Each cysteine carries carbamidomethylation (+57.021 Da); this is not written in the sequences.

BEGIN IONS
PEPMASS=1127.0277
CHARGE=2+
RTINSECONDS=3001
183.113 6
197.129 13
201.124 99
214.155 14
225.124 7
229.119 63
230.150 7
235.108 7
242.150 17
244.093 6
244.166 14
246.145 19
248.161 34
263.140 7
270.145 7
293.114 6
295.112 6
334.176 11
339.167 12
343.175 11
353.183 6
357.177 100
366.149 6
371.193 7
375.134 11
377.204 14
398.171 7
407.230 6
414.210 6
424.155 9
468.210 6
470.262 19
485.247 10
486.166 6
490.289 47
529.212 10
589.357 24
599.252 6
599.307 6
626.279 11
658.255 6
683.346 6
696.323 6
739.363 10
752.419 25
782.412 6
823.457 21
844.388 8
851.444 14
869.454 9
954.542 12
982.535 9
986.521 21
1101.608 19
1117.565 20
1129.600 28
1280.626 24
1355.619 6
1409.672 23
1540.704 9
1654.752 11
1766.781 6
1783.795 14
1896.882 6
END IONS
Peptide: DLQIENMEYMYAYVLETK
Match probability: 99%
Modified residues: none
Theoretical neutral mass: 2252.0381 Da
Error: +1.2 ppm
Intensity explained: 75%
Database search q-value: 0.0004
Precursor neutral mass: 2252.041 Da
Order not shown by the fragments: D1-L2, T17-K18
Fragment ions: b(3) 357.177, a(2) 201.124, b(2) 229.119, y(4) 490.289, y(2) 248.161, y(6) 752.419, y(10) 1280.626, y(5) 589.357, y(11) 1409.672, y(7) 823.457, y(8) 986.521, y(9) 1117.565, b(4) 470.262, internal LQ 242.150, y(14) 1783.795, internal LQ-CO 214.155, y(3) 377.204, b(3)-H2O 339.167, y(13) 1654.752, internal ENM 375.134, internal AYV 334.176, internal YMYA 529.212, y(12) 1540.704, internal MEY 424.155, b(7) 844.388, internal YAY 398.171, y(2)-H2O 230.150, internal YV 263.140, internal QIE 371.193, internal YA 235.108, internal QIE-H2O 353.183, internal YM 295.112, internal EN 244.093, internal MYA 366.149, b(6)-NH3 696.323, y(14)-NH3 1766.781, internal EY 293.114, b(5) 599.307, y(15) 1896.882

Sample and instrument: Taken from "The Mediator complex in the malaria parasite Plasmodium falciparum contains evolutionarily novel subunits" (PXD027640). Material from Plasmodium falciparum 3D7 was analysed. Sample conditions: strain: 3D7; genotype: PfMed31 HA-tagged; treatment: bait: PfMed31-HA. The proteins underwent trypsin digestion. Spectra from Q Exactive.